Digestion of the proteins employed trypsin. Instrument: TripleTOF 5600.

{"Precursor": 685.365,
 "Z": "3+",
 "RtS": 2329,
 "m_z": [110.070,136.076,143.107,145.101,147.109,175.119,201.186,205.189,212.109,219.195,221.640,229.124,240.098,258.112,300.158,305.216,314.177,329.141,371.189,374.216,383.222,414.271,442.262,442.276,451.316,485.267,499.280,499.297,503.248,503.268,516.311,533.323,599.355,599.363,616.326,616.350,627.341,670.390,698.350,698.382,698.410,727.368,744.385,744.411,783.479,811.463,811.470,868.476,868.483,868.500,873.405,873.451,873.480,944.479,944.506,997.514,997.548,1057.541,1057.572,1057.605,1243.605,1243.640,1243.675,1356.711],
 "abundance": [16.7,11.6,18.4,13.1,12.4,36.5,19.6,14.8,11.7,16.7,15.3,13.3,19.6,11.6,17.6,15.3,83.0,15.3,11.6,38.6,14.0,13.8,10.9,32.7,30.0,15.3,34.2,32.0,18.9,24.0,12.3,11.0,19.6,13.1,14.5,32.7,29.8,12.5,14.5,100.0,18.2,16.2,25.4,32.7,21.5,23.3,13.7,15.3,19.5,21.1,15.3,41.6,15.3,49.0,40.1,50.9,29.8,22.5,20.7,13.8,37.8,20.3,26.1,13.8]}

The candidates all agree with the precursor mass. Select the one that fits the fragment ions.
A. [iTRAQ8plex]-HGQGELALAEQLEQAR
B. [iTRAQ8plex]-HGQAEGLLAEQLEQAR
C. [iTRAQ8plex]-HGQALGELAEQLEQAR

Chosen: C ([iTRAQ8plex]-HGQALGELAEQLEQAR).

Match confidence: confident
Labelled peaks: y1 = 175.12, y3 = 374.22, y4 = 503.25, y5 = 616.35, y6 = 744.41, y7 = 873.45, y8 = 944.48, y9 = 1057.57, y11 = 1243.64, y12 = 1356.71, b1 = 442.28, b1++ = 221.64, b2 = 499.30, b3 = 627.34, b3++ = 314.18, b4 = 698.38, b5 = 811.47, b6 = 868.50, b7 = 997.55, b7++ = 499.28, y5-NH3++ = 300.16, y6-NH3 = 727.37, a1 = 414.27, a3 = 599.36, a5 = 783.48, EQ-H2O internal = 240.10, EQ internal = 258.11, immonium H = 110.07, whole tag = 305.22